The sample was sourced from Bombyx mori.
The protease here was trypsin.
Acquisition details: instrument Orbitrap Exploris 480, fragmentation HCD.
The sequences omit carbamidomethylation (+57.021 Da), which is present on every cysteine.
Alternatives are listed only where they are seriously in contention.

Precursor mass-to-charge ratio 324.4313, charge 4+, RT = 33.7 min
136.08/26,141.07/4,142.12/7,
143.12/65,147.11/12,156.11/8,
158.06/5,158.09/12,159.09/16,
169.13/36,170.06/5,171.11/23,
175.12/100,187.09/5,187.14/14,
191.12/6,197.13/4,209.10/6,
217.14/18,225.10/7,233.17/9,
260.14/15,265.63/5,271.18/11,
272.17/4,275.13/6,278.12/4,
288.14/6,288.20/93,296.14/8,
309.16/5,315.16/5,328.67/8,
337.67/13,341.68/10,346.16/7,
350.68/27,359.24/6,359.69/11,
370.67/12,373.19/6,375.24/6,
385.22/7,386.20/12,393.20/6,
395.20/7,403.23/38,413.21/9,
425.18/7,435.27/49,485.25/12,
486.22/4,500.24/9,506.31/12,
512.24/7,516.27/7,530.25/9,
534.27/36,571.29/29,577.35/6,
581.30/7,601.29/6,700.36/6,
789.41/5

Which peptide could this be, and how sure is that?
- AVAHHTTAAFIR | high

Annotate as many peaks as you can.
| m/z | ion |
|---|---|
| 143.12 | a2 |
| 158.09 | y1-NH3 |
| 171.11 | b2 |
| 175.12 | y1 |
| 209.10 | int. AH |
| 271.18 | y2-NH3 |
| 275.13 | int. HH |
| 288.20 | y2 |
| 309.16 | b6^2 |
| 346.16 | int. AHH |
| 350.68 | b7-H2O^2 |
| 359.69 | b7^2 |
| 386.20 | b8-H2O^2 |
| 395.20 | b8^2 |
| 403.23 | int. AAFI |
| 435.27 | y3 |
| 506.31 | y4 |
| 516.27 | b5 |
| 577.35 | y5 |
| 700.36 | b7-H2O |
| 789.41 | b8 |